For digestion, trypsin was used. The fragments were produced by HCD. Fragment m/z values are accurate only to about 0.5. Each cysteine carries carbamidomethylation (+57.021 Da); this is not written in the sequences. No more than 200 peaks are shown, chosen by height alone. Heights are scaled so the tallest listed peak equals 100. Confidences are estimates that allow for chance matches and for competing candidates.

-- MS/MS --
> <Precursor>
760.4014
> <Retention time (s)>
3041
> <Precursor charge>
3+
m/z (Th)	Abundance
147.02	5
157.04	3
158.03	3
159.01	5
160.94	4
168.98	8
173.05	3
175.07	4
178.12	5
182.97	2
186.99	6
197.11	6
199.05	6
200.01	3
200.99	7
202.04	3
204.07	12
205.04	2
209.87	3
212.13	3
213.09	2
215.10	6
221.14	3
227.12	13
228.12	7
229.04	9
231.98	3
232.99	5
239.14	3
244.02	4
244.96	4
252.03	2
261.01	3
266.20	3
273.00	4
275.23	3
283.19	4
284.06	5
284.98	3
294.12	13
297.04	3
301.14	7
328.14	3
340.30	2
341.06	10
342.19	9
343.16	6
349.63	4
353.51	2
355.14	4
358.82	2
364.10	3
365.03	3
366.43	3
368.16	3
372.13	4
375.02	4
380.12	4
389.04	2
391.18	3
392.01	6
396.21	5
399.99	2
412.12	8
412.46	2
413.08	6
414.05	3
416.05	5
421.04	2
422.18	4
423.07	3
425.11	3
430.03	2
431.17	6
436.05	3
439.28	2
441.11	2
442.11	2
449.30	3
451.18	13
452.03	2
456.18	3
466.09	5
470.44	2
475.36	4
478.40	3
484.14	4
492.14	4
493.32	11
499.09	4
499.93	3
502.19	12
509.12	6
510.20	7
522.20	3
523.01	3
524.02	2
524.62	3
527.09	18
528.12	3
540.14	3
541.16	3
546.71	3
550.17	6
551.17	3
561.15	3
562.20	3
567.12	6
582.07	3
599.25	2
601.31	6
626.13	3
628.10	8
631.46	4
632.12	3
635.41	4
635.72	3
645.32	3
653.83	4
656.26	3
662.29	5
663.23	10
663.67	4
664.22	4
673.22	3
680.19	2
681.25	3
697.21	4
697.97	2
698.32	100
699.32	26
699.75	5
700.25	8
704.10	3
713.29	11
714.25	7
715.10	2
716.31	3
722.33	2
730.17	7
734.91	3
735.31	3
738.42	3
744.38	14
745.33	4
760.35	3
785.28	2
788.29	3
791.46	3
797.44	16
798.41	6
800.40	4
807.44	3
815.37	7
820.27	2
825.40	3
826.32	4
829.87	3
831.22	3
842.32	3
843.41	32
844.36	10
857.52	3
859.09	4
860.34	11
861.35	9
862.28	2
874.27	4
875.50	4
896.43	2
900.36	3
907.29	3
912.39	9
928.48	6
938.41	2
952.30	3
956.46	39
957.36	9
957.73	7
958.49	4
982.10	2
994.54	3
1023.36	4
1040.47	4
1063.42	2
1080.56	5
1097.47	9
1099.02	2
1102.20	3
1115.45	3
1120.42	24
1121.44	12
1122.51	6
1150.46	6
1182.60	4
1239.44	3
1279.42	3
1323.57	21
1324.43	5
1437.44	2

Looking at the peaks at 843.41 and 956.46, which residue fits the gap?
The gap comes to 113.05. The residue that fits is leucine or isoleucine (L/I), residue mass 113.08.

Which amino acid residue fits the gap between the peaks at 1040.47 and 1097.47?
The peaks are 57.00 apart, matching glycine (G) with residue mass 57.02.

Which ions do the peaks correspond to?
175.07 -> y1 | 431.17 -> y5 | 502.19 -> y6 | 601.31 -> y7 | 698.32 -> y8 | 797.44 -> y9 | 912.39 -> y10 | 1040.47 -> y11 | 1097.47 -> y12 | 1323.57 -> y14 | 294.12 -> b3 | 391.18 -> b4 | 744.38 -> b8 | 843.41 -> b9 | 956.46 -> b10 | 1182.60 -> b12 | 229.04 -> y2-NH3 | 527.09 -> b11^2 or b6-H2O | 699.32 -> y8 iso1 | 745.33 -> b8 iso1 | 798.41 -> y9 iso1 | 844.36 -> b9 iso1 | 957.36 -> b10 iso1 | 1324.43 -> y14 iso1

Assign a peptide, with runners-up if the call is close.
- GVHPGPQAVLPEGQDVPVAGAGAR	firm, 99%